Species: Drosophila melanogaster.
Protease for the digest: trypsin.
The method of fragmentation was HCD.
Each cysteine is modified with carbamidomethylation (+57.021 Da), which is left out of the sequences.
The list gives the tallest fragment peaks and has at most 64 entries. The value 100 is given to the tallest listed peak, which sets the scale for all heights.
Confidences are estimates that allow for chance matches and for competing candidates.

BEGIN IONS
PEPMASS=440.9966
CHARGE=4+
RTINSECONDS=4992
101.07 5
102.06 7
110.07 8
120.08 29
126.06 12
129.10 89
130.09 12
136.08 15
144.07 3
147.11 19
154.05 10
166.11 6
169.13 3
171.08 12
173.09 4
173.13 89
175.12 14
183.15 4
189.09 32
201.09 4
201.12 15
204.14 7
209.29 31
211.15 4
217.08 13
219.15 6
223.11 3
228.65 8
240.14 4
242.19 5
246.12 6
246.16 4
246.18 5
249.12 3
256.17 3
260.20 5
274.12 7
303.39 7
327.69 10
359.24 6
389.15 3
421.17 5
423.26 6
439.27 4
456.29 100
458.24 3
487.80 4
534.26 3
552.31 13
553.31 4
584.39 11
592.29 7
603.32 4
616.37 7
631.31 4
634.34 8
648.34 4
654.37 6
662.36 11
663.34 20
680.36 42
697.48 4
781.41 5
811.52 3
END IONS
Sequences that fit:
* SEEALKEYNLKPLAR | 99%
Mods: none; Molecular formula: C78H129N21O25; Calculated mass: 1759.9468 Da; Precursor mass error: +5.9 ppm; Intensity explained: 28%; Cleavages seen: 10 of 14; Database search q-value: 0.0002; Specificity: one end was not made by the enzyme; Stretches of unproven order: S1-E2, E3-L5, K6-E7
Interpreted peaks:
m/z 175.12: y1 +R
m/z 246.16: y2 +A
m/z 359.24: y3 +L
m/z 456.29: y4 +P
m/z 228.65: y4++
m/z 584.39: y5 +K
m/z 697.48: y6 +L
m/z 811.52: y7 +N
m/z 487.80: y8++ +Y
m/z 616.37: y10++ +KE
m/z 217.08: b2 +SE
m/z 439.27: y4-NH3
m/z 189.09: a2
m/z 102.06: Imm-E
m/z 136.08: Imm-Y